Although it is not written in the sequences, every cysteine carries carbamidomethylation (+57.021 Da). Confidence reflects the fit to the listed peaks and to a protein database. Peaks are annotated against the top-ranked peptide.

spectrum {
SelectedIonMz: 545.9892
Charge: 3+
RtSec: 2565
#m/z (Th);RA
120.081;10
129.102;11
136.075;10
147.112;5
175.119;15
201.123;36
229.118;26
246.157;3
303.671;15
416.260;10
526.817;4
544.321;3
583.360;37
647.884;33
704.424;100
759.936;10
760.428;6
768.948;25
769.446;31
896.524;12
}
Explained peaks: 704.42 = y13++, 583.36 = y11++, 201.12 = a2+, 647.88 = y12++, 769.45 = y14++ 13C, 229.12 = b2+, 768.95 = y14++, 175.12 = y1+, 896.52 = y9+, 759.94 = y14-H2O++, 416.26 = y4+, 760.43 = y14-NH3++, 526.82 = y10++, 544.32 = y5+, 246.16 = y2+
Best hit: VELEIRPAALQAVAR [very strong, 99%]
Mods: none
Molecular formula: C72H126N22O21
Error: -0.6 ppm
Matched intensity: 87%
Backbone bonds with an ion: 10 of 14

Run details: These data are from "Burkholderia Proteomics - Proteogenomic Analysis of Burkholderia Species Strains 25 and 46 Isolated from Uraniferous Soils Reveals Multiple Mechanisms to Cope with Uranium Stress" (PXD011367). Organism(s): Burkholderia sp. H5.7(2011). Sample conditions: strain: SRS-46; genome: SAMN08567954; material: cells; treatment: untreated (no uranium); dose: 0 µM uranium; time: 1 day; medium: 4 M medium with 0.04% yeast extract. Peptides were produced with trypsin as the protease. Data acquired on Q Exactive.